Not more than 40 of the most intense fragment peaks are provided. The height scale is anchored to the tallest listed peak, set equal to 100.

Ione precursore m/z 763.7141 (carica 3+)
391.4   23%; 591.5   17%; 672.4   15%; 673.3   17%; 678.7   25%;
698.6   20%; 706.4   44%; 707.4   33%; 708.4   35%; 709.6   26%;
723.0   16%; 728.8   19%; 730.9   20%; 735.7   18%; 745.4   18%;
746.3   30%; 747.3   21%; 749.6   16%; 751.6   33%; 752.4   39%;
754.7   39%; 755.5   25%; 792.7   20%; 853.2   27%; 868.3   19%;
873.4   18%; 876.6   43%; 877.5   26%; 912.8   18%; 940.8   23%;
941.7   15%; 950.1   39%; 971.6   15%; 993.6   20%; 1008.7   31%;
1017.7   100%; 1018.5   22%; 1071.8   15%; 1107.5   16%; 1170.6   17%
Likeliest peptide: GVVPLAGTDGESTTQGLDSLSER
Confidence in the match: strong
Monoisotopic mass: 2288.1132 Da; Precursor mass error: +3.2 ppm; Explained intensity: 36%; Cleavages seen: 7 of 22; Residues whose order the peaks leave open: G1-V3, P4-L5, A6-Q15, G16-L17, S19-L20, E22-R23
Fragment assignments: 391.4 = y3 | 591.5 = y5 | 698.6 = b15-H2O^2 | 706.4 = y6 | 792.7 = b17^2 | 876.6 = y8 | 877.5 = y8 M+1 | 912.8 = y18^2 | 950.1 = b20^2 | 993.6 = b21^2 | 1017.7 = y20^2

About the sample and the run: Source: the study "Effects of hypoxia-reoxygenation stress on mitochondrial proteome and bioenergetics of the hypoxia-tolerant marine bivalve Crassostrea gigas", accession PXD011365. Taxonomy: Magallana gigas. Conditions of this sample: material: gill mitochondria; extract: phosphoprotein-enriched mitochondrial proteins. Digested with trypsin. Fragments were measured at unit resolution, so match them within 0.5 m/z.